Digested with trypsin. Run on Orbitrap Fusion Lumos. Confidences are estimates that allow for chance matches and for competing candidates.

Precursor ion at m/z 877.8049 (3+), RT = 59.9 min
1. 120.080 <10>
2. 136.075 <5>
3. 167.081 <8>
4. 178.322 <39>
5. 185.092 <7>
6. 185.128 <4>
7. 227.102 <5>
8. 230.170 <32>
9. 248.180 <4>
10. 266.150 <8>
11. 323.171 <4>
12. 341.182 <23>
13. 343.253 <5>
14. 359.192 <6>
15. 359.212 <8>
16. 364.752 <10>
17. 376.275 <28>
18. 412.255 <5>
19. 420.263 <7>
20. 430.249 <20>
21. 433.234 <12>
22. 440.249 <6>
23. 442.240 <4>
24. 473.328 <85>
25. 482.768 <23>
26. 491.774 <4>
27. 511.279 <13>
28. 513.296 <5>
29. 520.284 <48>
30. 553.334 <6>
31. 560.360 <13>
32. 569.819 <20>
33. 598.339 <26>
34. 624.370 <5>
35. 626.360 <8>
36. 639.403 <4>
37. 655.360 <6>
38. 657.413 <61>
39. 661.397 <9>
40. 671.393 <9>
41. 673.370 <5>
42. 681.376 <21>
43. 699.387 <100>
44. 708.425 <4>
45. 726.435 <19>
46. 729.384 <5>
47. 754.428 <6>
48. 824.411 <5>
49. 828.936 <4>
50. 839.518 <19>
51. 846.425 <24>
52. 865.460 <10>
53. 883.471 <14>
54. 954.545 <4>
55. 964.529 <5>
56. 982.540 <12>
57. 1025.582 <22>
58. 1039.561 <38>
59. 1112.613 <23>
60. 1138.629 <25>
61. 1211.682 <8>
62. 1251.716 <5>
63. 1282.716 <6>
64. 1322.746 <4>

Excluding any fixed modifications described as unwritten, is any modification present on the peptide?
Yes. Modification(s): a TMT 6/10/11-plex tag on the N-terminus, phosphorylation on S18 and a TMT 6/10/11-plex tag on K22.

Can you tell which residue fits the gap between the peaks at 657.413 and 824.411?
The separation is 166.998, consistent with serine (S) with phosphorylation at residue mass 166.998.

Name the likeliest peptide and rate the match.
{"(tmt)-EAPATPSVGVIAVSGEIS(ph)PSPK(tmt)": "near certain, 99%"}

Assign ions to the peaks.
y1 at 376.275 | y2 at 473.328 | y3 at 560.360 | y4 at 657.413 | y5 at 824.411 | b1 at 359.212 | b2 at 430.249 | b4 at 598.339 | b5 at 699.387 | b7 at 883.471 | b8 at 982.540 | b9 at 1039.561 | b10 at 1138.629 | b11 at 1251.716 | b12 at 1322.746 | y4-H2O at 639.403 | y5-H3PO4 at 726.435 | y6-H3PO4 at 839.518 | y6-H3PO4++ at 420.263 | y8-H3PO4 at 1025.582 | y8-H3PO4++ at 513.296 | y9-H3PO4 at 1112.613 | y10-H3PO4 at 1211.682 | y11-H3PO4 at 1282.716 | b5-H2O at 681.376 | b7-H2O at 865.460 | b8-H2O at 964.529 | a5 at 671.393 | a8 at 954.545 | int PS-H2O at 167.081 | int PS at 185.092 | int IA at 185.128 | int APAT at 341.182 | int PSVGV at 440.249 | int PSVGVI at 553.334 | tag ion at 230.170